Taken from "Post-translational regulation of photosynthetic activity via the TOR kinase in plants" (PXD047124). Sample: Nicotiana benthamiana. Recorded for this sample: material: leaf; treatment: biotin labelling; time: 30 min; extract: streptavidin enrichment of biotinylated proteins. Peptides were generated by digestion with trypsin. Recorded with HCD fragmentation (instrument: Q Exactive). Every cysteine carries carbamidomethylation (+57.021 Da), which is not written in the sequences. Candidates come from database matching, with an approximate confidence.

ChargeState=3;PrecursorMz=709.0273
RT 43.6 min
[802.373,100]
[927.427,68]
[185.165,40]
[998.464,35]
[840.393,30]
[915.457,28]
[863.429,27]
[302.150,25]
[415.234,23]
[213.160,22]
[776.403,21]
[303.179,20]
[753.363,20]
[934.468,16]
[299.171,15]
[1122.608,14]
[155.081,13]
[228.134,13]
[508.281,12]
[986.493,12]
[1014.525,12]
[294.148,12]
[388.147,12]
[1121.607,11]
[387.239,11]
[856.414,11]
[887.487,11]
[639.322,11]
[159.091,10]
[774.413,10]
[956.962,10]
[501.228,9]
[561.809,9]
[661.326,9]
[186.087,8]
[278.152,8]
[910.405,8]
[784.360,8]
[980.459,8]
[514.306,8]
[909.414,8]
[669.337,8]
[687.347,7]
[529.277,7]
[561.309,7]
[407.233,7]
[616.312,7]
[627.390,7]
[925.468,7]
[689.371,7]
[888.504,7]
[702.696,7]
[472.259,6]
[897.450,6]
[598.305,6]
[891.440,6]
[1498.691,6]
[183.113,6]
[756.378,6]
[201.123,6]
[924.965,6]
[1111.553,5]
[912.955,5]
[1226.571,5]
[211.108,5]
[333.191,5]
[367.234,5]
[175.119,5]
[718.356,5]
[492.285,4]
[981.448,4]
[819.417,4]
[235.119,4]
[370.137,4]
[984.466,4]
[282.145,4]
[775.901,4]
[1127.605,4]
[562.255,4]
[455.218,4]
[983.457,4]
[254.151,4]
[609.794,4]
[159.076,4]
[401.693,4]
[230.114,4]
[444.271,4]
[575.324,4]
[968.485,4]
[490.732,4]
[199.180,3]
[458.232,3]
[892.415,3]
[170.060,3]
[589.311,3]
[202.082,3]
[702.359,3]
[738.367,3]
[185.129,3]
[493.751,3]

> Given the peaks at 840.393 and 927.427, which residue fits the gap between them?
Subtraction gives 87.034, which matches the residue mass of serine (S) (87.032).

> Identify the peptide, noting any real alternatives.
1. VLPGFLGGSADLASSNMTLM[+15.9949]K | 0.98

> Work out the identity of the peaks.
y2 = 294.15, y3 = 407.23, y4 = 508.28, y5 = 639.32, y6 = 753.36, y7 = 840.39, y8 = 927.43, y9 = 998.46, y10 = 1111.55, y11 = 1226.57, y15 = 1498.69, y19^2 = 956.96, b2 = 213.16, b4 = 367.23, b5 = 514.31, b6 = 627.39, b11 = 1014.53, b12 = 1127.61, y5-CH4SO = 575.32, y7-CH4SO = 776.40, y8-CH4SO = 863.43, y8-H2O = 909.41, y8-NH3 = 910.41, y8-H2O^2 = 455.22, y9-CH4SO = 934.47, y9-H2O = 980.46, y9-NH3 = 981.45, y9-H2O^2 = 490.73, y19-CH4SO^2 = 924.97, a2 = 185.17, int GGS = 202.08, int LGG = 228.13, int PGF = 302.15, int LPGF = 415.23, int PGFLG = 472.26, int PGFLGG = 529.28, y19-CH4SO^2 M+1 = 925.47
Further peaks fit a co-eluting peptide: QGLLCGSDGLPHLIVSGDQR, charge 3, m/z 708.03; its peaks: y1 = 175.12, b2 = 186.09, b3 = 299.17, y2 = 303.18, y5 = 562.26, y6 = 661.33, y7 = 774.41, y10 = 1121.61